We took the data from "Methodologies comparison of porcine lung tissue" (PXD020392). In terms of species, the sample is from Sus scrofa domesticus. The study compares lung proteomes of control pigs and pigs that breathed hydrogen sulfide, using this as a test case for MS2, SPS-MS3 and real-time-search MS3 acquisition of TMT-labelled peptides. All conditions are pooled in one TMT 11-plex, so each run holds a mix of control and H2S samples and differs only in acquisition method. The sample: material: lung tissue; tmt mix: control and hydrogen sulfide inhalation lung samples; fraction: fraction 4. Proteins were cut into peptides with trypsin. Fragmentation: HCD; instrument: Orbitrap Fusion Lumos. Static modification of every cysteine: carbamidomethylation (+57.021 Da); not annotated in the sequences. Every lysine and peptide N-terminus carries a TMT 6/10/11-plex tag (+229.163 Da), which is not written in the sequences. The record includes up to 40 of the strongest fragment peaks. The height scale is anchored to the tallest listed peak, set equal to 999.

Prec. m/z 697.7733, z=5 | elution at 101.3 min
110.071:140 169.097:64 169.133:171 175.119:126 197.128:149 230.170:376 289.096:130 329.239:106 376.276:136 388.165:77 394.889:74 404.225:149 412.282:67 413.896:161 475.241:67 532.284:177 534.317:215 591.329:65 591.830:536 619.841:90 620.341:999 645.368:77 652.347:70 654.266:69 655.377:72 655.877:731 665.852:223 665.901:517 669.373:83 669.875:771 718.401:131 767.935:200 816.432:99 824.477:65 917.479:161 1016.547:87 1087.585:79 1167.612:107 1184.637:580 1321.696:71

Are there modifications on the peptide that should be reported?
Negative.

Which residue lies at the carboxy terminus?
R, that is, arginine.

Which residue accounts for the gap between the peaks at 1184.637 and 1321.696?
The distance between the peaks is 137.059, which fits the residue mass of histidine (H), 137.059.

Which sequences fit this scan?
1. VHKEDDGVPVICQVEHPAVTGNLQTQR	very high

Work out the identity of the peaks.
y1 175.119, y3 404.225, y4 532.284, y5 645.368, y7 816.432, y8 917.479, y9 1016.547, y10 1087.585, y11 1184.637, y12 1321.696, b1 329.239, b3(2+) 412.282, b5(2+) 534.317, b6(2+) 591.830, b6(3+) 394.889, b7(2+) 620.341, b7(3+) 413.896, b8(2+) 669.875, b9(2+) 718.401, b10(2+) 767.935, b11(2+) 824.477, y11-NH3 1167.612, y12-H2O(2+) 652.347, internal PA 169.097, internal VP-CO 169.133, internal VP 197.128, internal CQ 289.096, internal CQV 388.165, Imm-H 110.071, tag ion 230.170